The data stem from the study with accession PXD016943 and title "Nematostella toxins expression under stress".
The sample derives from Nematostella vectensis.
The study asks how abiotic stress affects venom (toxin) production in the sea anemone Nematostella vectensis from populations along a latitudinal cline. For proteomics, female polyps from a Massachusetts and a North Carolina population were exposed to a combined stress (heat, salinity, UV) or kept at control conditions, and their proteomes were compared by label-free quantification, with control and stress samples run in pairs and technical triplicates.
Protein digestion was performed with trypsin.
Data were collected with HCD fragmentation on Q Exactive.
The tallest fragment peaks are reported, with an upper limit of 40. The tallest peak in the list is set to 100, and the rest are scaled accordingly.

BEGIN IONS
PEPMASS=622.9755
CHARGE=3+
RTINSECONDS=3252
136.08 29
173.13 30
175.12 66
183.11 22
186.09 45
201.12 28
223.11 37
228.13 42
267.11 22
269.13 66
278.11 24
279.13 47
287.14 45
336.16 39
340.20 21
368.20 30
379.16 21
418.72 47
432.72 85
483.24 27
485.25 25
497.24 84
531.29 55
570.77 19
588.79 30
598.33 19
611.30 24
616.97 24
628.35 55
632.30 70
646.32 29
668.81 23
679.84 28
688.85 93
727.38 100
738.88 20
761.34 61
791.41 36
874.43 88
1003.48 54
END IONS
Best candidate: ARQELEHELDDLNER
Assignment confidence: confident
Not ruled out: none found
Modifications: none; Monoisotopic mass: 1865.8868 Da; Precursor error: +9.6 ppm; Bond coverage: 9 of 14; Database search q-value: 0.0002; From protein: Myosin motor domain-containing protein (NEMVEDRAFT_v1g60683, A7RUF8)
Fragment assignments: b6 at 727.38; y7 at 874.43; b7++ at 432.72; b8++ at 497.24; y1 at 175.12; y6 at 761.34; y4 at 531.29; y8 at 1003.48; y2-NH3 at 287.14; int(LN) at 228.13; y5 at 646.32; b4 at 485.25; b10++ at 611.30; prec-H2O+++ at 616.97; b11++ at 668.81; int(EH) at 267.11; y9++ at 570.77; b5 at 598.33